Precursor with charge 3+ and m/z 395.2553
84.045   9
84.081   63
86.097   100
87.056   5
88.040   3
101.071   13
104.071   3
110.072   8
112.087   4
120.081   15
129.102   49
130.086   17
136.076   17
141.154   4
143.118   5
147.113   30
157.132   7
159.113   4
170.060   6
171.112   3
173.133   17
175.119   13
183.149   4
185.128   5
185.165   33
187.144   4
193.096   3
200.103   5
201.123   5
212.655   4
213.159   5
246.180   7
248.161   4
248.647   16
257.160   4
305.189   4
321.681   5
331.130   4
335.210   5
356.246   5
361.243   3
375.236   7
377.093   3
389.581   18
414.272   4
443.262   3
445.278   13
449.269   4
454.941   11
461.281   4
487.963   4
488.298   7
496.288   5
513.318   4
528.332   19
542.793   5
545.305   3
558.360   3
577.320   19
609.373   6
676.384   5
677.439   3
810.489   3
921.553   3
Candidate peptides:
- KIRDILAQVK, high
PTMs: none
Chemical formula: C53H98N16O14
Bonds covered: 6 of 9
Precursor neutral mass: 1182.744 Da
Identified fragments:
  86.097 Imm-L/I
  84.081 Imm-K-NH3
  129.102 y1-H2O
  147.113 y1
  528.332 y9++
  389.581 prec-NH3+++
  130.086 y1-NH3
  248.647 b4-NH3++
  445.278 y4
  101.071 Imm-Q
  84.045 Imm-Q-NH3
  246.180 y2
  609.373 b5-NH3
  496.288 b4-NH3
  305.189 b5-NH3++
  257.160 b4++
  112.087 Imm-R-NH3
  461.281 b8-NH3++
  513.318 b4
  921.553 b8-NH3
  88.040 Imm-D
  361.243 b6-H2O++
  558.360 y5

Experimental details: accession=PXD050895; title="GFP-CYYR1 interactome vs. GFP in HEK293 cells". This one is from Homo sapiens. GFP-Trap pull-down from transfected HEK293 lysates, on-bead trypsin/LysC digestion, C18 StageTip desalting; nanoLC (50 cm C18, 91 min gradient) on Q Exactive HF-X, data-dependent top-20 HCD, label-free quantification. Sample conditions: strain: HEK293; material: cell lysate; extract: GFP-Trap affinity pull-down. Proteolytic enzyme: trypsin. Instrument and fragmentation method: Q Exactive HF-X, HCD.